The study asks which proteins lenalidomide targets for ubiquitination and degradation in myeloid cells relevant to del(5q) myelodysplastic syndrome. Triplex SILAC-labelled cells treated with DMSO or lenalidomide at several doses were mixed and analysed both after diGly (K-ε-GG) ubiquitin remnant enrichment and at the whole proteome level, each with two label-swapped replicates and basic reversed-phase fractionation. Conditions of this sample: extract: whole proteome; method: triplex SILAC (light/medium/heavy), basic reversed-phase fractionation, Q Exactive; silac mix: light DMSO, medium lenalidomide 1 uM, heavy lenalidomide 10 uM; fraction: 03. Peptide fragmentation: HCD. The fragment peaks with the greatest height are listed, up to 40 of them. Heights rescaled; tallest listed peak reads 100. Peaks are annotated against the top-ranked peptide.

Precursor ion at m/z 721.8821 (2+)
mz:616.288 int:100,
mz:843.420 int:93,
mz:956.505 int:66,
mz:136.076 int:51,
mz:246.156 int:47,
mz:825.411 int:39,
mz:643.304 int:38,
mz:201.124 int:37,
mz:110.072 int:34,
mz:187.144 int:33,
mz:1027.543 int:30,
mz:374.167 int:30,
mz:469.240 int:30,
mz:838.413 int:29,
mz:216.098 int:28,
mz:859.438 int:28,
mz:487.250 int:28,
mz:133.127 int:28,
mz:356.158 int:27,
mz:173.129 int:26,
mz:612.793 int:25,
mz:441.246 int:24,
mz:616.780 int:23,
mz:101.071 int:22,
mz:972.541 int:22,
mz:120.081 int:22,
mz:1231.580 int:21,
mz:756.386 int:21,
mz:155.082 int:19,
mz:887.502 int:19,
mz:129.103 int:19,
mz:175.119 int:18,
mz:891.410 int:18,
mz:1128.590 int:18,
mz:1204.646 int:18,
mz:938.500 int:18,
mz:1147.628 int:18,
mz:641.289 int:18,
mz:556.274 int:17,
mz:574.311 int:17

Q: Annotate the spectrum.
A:
110.07	imm. H
173.13	a2+
201.12	b2+
216.10	int NT
374.17	int SNTA
441.25	y4+
469.24	b5-H2O+
487.25	b5+
556.27	y5+
643.30	y6+
756.39	y7+
825.41	y8-H2O+
843.42	y8+
938.50	y9-H2O+
956.51	y9+
1027.54	y10+
1128.59	y11+

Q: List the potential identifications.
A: ISNTAISISDHTAL
Confidence in the match: very strong, 99%

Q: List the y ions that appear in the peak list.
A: y4, y5, y6, y7, y8, y9, y10 and y11.

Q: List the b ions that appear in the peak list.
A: b2 and b5.

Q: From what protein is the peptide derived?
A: Trifunctional purine biosynthetic protein adenosine-3 (GART, P22102), residues 45 to 58.